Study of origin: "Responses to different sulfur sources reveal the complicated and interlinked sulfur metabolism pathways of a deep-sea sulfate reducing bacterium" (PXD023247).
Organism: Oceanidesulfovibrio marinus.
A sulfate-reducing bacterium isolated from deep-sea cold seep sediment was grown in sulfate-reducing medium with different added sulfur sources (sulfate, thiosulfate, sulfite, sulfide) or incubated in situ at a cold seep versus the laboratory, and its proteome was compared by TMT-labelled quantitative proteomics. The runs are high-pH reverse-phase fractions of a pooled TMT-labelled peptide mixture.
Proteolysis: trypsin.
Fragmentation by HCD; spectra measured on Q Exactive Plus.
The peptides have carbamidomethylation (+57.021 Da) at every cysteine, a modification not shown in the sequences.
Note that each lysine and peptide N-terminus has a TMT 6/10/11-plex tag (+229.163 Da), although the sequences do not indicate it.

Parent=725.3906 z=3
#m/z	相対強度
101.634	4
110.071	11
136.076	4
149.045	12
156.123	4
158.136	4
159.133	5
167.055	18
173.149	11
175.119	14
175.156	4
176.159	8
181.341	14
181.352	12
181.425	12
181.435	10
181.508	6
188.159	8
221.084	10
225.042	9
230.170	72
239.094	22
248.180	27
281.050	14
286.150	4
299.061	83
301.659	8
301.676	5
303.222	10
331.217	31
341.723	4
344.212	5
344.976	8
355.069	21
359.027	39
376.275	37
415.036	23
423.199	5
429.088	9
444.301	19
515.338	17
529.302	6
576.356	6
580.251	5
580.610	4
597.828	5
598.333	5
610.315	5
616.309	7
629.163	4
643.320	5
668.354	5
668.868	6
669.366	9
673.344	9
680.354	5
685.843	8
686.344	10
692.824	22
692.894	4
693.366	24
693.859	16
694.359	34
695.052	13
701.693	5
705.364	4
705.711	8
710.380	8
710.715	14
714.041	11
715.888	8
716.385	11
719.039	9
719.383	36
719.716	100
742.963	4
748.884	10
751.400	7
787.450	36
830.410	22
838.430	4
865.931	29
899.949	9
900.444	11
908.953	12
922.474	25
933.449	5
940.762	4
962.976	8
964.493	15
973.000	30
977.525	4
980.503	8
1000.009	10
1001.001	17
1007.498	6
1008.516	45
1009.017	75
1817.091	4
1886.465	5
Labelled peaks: 376.275 is y1 +K, 576.356 is y3 +AE, 787.450 is y5 +PN, 529.302 is y7^2 +NR, 597.828 is y8^2 +H, 668.868 is y10^2 +AA, 748.884 is y11^2 +C, 830.410 is y12^2 +Y, 865.931 is y13^2 +A, 922.474 is y14^2 +L, 331.217 is b1 +T, 444.301 is b2 +L, 515.338 is b3 +A, 838.430 is b5 +YC, 980.503 is b7 +AA, 616.309 is b9^2 +HN, 694.359 is b10^2 +R, 899.949 is b14^2, 685.843 is b10-NH3^2, 303.222 is a1, 719.383 is prec-H2O^3, 719.716 is prec-NH3^3, 110.071 is immonium H, 136.076 is immonium Y, 230.170 is intact tag, 598.333 is y8^2 13C, 669.366 is y10^2 13C, 686.344 is b10-NH3^2 13C, 900.444 is b14^2 13C
Sequence: TLAYCAAHNRPNAEK - 0.99
Modified residues: only the fixed ones | Monoisotopic mass: 2173.1468 Da | Mass error: +1.5 ppm | Explained intensity: 40% | Bond coverage: 11 of 14 | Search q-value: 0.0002 | Taxon: Oceanidesulfovibrio marinus | Measured neutral mass: 2173.150 Da